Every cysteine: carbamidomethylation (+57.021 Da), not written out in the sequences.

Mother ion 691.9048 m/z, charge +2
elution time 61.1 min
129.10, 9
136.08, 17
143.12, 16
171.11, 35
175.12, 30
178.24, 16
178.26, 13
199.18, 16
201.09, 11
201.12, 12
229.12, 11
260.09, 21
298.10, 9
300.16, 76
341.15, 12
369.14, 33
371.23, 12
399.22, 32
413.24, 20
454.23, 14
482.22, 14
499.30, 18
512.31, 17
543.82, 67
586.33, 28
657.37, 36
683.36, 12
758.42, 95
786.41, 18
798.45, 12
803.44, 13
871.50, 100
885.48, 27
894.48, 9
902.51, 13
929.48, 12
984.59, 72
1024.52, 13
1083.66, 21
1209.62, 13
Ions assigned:
175.12 y1
499.30 y5
586.33 y6
657.37 y7
758.42 y8
871.50 y9
984.59 y10
1083.66 y11
171.11 b2
300.16 b3
399.22 b4
512.31 b5
143.12 a2
371.23 a4
201.09 int. AE
201.12 int. EV-CO
229.12 int. EV
413.24 int. AEVI
Peptide call: VAEVIITASGGPLR (99%)
Chemical formula: C61H107N17O19
Monoisotopic mass: 1381.7929 Da
Bond coverage: 9 of 13

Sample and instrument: Species: Moorella thermoacetica ATCC 39073. The sample was digested using trypsin. Tandem mass spectra were obtained on Orbitrap Fusion Lumos by means of HCD fragmentation.